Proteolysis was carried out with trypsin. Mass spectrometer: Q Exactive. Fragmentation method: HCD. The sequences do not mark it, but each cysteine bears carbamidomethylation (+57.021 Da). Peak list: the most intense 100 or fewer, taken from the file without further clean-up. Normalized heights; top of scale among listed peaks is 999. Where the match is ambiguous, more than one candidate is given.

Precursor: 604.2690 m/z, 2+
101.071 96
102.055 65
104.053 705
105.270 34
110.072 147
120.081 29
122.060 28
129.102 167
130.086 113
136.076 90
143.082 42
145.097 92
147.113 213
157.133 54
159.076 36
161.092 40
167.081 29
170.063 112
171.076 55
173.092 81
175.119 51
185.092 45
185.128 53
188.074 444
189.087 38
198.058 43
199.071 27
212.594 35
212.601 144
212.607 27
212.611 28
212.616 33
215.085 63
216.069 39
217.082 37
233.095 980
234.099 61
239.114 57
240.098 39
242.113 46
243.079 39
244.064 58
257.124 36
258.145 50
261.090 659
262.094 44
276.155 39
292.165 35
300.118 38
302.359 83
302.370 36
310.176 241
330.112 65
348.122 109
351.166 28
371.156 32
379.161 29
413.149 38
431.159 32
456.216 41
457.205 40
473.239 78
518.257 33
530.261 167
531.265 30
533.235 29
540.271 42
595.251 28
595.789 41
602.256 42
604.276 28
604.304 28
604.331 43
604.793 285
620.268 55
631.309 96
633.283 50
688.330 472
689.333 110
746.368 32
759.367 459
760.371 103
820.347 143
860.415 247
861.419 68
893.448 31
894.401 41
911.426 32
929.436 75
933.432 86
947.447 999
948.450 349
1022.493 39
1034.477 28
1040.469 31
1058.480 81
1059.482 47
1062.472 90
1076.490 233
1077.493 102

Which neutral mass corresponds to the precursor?
Computed: 1206.523 Da. Method: (m/z − 1.00728) × 2.

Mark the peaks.
| m/z | ion |
|---|---|
| 102.06 | immonium E |
| 104.05 | immonium M |
| 129.10 | y1-H2O |
| 130.09 | y1-NH3 |
| 136.08 | immonium Y |
| 145.10 | int TA-CO |
| 147.11 | y1 |
| 159.08 | int GT |
| 161.09 | int ST-CO |
| 171.08 | int ST-H2O |
| 173.09 | int TA |
| 189.09 | int ST |
| 199.07 | int ES-H2O |
| 217.08 | int ES |
| 233.10 | a2 |
| 234.10 | a2 13C |
| 243.08 | b2-H2O |
| 261.09 | b2 |
| 262.09 | b2 13C |
| 292.17 | y2-H2O |
| 310.18 | y2 |
| 330.11 | b3-H2O |
| 348.12 | b3 |
| 379.16 | int GTGY |
| 431.16 | b4-H2O |
| 456.22 | y3-NH3 |
| 473.24 | y3 |
| 530.26 | y4 |
| 531.27 | y4 13C |
| 631.31 | y5 |
| 688.33 | y6 |
| 689.33 | y6 13C |
| 759.37 | y7 |
| 760.37 | y7 13C |
| 860.42 | y8 |
| 861.42 | y8 13C |
| 929.44 | y9-H2O |
| 947.45 | y9 |
| 948.45 | y9 13C |
| 1058.48 | y10-H2O |
| 1059.48 | y10-H2O 13C |
| 1076.49 | y10 |
| 1077.49 | y10 13C |

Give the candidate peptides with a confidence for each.
MESTAGTGYYK
Probability correct: 99%
Also possible: none close

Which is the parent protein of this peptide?
Large ribosomal subunit protein bL33 (rpmG, Q5ZY94), residues 10 to 20.

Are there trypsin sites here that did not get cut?
None present.

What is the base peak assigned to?
Identity of m/z 947.447: y9 - the last 9 residues (STAGTGYYK), charge 1+.

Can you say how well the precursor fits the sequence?
We calculate m/z 604.2686, so the error is +0.6 ppm.